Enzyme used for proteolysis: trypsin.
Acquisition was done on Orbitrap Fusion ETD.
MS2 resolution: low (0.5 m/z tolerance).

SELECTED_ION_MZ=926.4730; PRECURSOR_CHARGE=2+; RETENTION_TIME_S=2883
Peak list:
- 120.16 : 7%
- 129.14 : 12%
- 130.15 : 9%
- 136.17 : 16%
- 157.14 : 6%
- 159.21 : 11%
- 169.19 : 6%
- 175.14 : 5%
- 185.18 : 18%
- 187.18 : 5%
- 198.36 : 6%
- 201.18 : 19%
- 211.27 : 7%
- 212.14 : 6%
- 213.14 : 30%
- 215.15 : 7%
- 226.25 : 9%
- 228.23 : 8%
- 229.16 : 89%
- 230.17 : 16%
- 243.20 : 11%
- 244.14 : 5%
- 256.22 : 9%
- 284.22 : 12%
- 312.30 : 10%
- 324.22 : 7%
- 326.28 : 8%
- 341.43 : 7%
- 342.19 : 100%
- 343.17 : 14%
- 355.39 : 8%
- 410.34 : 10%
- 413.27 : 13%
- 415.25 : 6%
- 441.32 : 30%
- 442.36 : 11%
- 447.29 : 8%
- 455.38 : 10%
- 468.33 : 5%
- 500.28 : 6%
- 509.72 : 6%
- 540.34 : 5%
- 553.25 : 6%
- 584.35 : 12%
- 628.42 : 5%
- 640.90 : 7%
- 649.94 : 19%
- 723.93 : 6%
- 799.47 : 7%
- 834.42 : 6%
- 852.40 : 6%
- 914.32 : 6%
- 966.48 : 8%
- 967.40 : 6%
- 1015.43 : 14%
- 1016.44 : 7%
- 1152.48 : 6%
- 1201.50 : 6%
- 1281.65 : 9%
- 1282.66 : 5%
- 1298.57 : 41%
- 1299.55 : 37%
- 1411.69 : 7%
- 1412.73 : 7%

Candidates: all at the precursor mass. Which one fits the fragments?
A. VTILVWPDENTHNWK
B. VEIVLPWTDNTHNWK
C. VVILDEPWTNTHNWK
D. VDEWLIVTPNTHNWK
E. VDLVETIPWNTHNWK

B
Count the b and y ions that match: 4 for A, 12 for B, 5 for C, 4 for D and 4 for E.

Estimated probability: 0.99
Peak labels: 342.19 is b(3); 229.16 is b(2); 1298.57 is y(10); 1299.55 is y(10)+i; 441.32 is b(4); 649.94 is y(10)²⁺; 201.18 is a(2); 1015.43 is y(8); 413.27 is a(4); 129.14 is y(1)-H2O; 584.35 is y(4); 442.36 is b(4)+i; 159.21 is immonium W; 1281.65 is y(10)-NH3; 447.29 is y(3); 640.90 is y(10)-H2O²⁺; 1016.44 is y(8)+i; 324.22 is b(3)-H2O; 1411.69 is y(11); 211.27 is b(2)-H2O; 1412.73 is y(11)+i; 799.47 is y(6); 914.32 is y(7); 1201.50 is y(9); 1282.66 is y(10)-NH3+i